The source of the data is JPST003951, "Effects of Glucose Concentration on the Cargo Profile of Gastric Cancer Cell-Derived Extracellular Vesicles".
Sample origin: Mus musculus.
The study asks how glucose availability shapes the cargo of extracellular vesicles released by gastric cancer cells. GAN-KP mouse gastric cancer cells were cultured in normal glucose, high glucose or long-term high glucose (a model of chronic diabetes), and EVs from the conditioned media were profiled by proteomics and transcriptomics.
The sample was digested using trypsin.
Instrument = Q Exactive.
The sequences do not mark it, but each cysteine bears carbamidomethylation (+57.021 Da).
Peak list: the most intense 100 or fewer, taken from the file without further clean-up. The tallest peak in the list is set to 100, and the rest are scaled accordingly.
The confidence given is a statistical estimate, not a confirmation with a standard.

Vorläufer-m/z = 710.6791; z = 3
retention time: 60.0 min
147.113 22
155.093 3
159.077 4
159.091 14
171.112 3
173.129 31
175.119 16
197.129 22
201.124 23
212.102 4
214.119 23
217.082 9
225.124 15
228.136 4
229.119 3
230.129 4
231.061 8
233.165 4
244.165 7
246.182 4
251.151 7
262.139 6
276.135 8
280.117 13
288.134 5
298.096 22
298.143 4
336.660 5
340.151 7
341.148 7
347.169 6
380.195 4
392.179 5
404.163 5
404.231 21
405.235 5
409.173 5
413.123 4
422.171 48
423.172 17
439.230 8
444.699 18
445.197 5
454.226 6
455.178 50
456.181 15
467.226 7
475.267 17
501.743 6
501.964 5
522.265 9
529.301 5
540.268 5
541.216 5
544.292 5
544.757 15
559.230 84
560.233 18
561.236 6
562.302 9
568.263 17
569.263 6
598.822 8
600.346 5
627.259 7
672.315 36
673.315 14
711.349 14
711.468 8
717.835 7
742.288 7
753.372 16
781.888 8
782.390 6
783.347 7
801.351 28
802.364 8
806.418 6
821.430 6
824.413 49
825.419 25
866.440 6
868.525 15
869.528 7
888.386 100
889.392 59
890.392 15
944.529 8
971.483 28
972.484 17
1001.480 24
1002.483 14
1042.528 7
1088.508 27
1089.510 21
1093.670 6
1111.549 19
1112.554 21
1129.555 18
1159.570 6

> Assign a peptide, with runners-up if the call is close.
(pyro)-QLDDLKGAFASLSELHCDK (confident, 99%)

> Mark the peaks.
- 888.39: y7
- 559.23: y4
- 889.39: y7 13C
- 455.18: b4
- 824.41: b8
- 422.17: y3
- 672.32: y5
- 173.13: int. SL-CO
- 971.48: b9
- 801.35: y6
- 1088.51: y9
- 825.42: b8 13C
- 1001.48: y8
- 201.12: int. SL
- 197.13: a2
- 147.11: y1
- 298.10: int. HC
- 404.23: int. KGAF
- 1089.51: y9 13C
- 1112.55: b11-H2O 13C
- 1111.55: b11-H2O
- 560.23: y4 13C
- 1129.56: b11
- 444.70: y7^2
- 972.48: b9 13C
- 568.26: b5
- 423.17: y3 13C
- 753.37: b7
- 890.39: y7 13C2
- 544.76: y9^2
- 456.18: b4 13C
- 225.12: b2
- 673.32: y5 13C
- 1002.48: y8 13C
- 280.12: y4^2
- 217.08: int. SE
- 781.89: y14^2
- 231.06: int. DD
- 276.14: int. GAF
- 717.84: y13^2
- 467.23: int. SELH
- 340.15: b3
- 1042.53: b10
- 783.35: y6-H2O
- 251.15: int. LH
- 561.24: y4 13C2
- 782.39: y14^2 13C
- 262.14: y2
- 347.17: int. GAFA
- 569.26: b5 13C
- 540.27: a5
- 392.18: y6-H2O^2
- 541.22: y4-H2O
- 336.66: y5^2
- 405.24: int. KGAF 13C
- 445.20: y7^2 13C
- 404.16: y3-H2O
- 380.20: int. ELH
- 413.12: int. HCD
- 159.08: int. AS
- 229.12: int. LD

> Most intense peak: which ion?
Ion: y7. m/z: 888.386. Corresponds to the last 7 residues (SELHCDK), charge 1+.

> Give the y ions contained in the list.
y1, y2, y3, y4, y5, y6, y7, y8, y9, y13 and y14.

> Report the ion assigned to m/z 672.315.
m/z 672.315 is identified as y5, representing the last 5 residues (LHCDK), charge 1+.